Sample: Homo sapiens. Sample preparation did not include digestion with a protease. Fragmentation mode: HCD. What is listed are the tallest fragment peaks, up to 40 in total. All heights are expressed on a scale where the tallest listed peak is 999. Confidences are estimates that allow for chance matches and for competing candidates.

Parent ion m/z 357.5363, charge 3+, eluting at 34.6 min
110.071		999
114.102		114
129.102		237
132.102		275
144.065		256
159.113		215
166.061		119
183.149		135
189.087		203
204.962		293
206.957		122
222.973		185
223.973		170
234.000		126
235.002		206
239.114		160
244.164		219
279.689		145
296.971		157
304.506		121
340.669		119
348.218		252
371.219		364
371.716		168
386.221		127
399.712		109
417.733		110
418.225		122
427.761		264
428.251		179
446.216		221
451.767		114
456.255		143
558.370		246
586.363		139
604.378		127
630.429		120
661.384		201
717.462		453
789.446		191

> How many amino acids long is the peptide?
9 residues long.

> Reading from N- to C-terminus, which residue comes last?
L/I = leucine or isoleucine.

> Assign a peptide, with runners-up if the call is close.
DTHSKRTLL (99%)

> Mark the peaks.
- 110.071: imm. H
- 132.102: y1
- 189.087: a2
- 427.761: y7++
- 630.429: y5
- 717.462: y6

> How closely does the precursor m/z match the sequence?
Referenced to the computed m/z of 357.5366, the error is -0.9 ppm.

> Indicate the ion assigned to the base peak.
Peak at m/z 110.071, assigned imm. H: the immonium ion of histidine.

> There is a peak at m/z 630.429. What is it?
The annotation at m/z 630.429 is y5, which stands for the last 5 residues (KRTLL), charge 1+.